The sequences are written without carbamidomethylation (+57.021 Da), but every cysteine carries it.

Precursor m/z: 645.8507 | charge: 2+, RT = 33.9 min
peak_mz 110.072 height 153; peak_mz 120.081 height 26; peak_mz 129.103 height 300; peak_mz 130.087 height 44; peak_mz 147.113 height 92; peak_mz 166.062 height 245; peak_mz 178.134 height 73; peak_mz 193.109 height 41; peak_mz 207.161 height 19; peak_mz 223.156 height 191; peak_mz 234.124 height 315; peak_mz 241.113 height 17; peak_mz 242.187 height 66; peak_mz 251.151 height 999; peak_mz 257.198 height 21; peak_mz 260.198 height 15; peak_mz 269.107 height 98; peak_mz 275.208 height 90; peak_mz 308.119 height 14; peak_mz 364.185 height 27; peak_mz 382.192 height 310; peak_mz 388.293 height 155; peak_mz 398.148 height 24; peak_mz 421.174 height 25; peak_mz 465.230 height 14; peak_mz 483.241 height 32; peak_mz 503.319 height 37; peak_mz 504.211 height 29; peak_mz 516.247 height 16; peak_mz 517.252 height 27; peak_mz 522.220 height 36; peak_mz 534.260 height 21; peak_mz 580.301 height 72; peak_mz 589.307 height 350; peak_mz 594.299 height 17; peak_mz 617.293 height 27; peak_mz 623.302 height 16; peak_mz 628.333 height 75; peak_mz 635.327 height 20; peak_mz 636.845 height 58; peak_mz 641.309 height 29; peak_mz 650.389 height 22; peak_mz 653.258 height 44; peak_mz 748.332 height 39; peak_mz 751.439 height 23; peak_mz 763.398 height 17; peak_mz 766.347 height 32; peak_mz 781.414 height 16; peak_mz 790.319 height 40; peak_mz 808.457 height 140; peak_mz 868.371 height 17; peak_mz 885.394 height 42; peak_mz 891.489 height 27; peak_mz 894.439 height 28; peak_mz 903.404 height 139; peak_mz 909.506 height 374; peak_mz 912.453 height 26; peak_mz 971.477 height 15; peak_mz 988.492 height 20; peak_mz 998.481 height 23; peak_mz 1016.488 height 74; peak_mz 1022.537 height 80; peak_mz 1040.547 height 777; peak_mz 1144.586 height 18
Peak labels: y1 147.11, y2 275.21, y3 388.29, y4 503.32, y5 650.39, y6 751.44, y7 808.46, y8 909.51, y9 1040.55, y10 2+ 589.31, b2 251.15, b3 382.19, b4 483.24, b6 641.31, b8 903.40, b9 1016.49, b10 1144.59, y1-H2O 129.10, y1-NH3 130.09, y2-H2O 257.20, y8-H2O 891.49, y9-H2O 1022.54, y10-H2O 2+ 580.30, b3-H2O 364.19, b4-H2O 465.23, b6-H2O 623.30, b8-H2O 885.39, b9-H2O 998.48, a2 223.16, a9 988.49, prec-H2O 2+ 636.85, internal HM-CO 241.11, internal LK 242.19, internal HM 269.11, internal GTFD 421.17, Imm-H 110.07, Imm-F 120.08
Proposed peptide: LHMTGTFDLKK (confidence 0.99)
Modified residues: none
Calculated monoisotopic mass: 1289.6802 Da
Precursor mass error: +5.2 ppm
Bonds covered: 10 of 10
Protein match: Serpin A12 (SERPINA12, Q8IW75)
Residues: 311-321
Neutral mass: 1289.687 Da

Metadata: The origin of the sample is Homo sapiens. For digestion, trypsin was used. These are HCD spectra.